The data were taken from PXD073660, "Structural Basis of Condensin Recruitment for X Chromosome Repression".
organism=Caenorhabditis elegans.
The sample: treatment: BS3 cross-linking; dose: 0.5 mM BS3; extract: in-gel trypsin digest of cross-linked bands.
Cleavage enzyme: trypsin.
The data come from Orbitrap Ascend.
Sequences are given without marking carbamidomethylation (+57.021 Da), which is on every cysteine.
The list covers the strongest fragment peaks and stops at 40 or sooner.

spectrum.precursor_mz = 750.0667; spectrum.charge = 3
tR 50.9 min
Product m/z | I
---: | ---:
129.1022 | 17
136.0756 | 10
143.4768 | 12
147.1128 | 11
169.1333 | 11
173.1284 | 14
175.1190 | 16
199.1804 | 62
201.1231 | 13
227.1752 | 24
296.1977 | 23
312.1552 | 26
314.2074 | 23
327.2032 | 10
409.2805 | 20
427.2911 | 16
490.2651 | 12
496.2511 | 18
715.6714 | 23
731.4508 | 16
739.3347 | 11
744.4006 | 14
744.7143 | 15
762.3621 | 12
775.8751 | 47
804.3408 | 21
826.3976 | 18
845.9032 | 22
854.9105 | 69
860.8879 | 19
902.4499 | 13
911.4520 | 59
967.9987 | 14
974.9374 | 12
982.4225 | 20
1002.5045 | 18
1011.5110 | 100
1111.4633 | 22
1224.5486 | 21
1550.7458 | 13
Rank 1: IISILGTPTKLENEQDAYSR [confident]
Modified residues: none
Elemental formula: C98H162N26O34
Calculated mass: 2247.1747 Da
Share of listed intensity explained: 76%
From protein: Condensin complex subunit 1 (dpy-28, Q9U2M1)
Species: Caenorhabditis elegans
Assignments:
mz,ion
136.0756,immonium Y
173.1284,int IS-CO
175.1190,y1
199.1804,a2
201.1231,int IS
227.1752,b2
296.1977,b3-H2O
314.2074,b3
327.2032,int PTK
409.2805,b4-H2O
427.2911,b4
496.2511,y4
739.3347,y6
775.8751,y13²⁺
826.3976,y14²⁺
845.9032,y15-H2O²⁺
854.9105,y15²⁺
902.4499,y16-H2O²⁺
911.4520,y16²⁺
967.9987,y17²⁺
982.4225,y8
1002.5045,y18-H2O²⁺
1011.5110,y18²⁺
1111.4633,y9
1224.5486,y10
1550.7458,y13